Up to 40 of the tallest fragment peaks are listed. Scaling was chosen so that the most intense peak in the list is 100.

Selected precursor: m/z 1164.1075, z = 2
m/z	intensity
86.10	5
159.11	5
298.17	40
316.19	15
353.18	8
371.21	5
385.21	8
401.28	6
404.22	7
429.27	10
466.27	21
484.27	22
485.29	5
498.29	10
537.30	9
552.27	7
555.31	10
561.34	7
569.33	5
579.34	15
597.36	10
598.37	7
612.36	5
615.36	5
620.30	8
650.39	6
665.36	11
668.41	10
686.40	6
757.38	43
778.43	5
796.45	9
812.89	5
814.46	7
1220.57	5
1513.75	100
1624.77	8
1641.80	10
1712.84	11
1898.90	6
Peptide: TTIISVAQPPVEETQISEAASR
Match confidence: 0.90
PTMs: none
Precursor error: -0.5 ppm
Explained intensity: 69%
Cleavages seen: 8 of 21
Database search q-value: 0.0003
Protein: Protein app1-like (LOC113219250, A0A7M7MU02)
Position in protein: 191-212
Organism: Apis mellifera
Neutral mass: 2326.200 Da
Assigned peaks: y4 404.22, y6 620.30, y11 1220.57, y14 1513.75, y14^2+ 757.38, y15 1641.80, y16 1712.84, y18 1898.90, b3 316.19, b4 429.27, b6 615.36, b7 686.40, b8 814.46, y15-NH3 1624.77, y15-NH3^2+ 812.89, b3-H2O 298.17, b5-H2O 498.29, b6-H2O 597.36, b7-H2O 668.41, b8-H2O 796.45, a4 401.28, int. PPVEE 552.27, L/I immonium 86.10

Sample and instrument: Source organism: Apis mellifera. Conditions of this sample: material: sperm; time: adult male, 2-3 weeks after emergence; method: MudPIT, strong cation exchange then C18, Agilent QTOF. Peptides were produced with trypsin as the protease.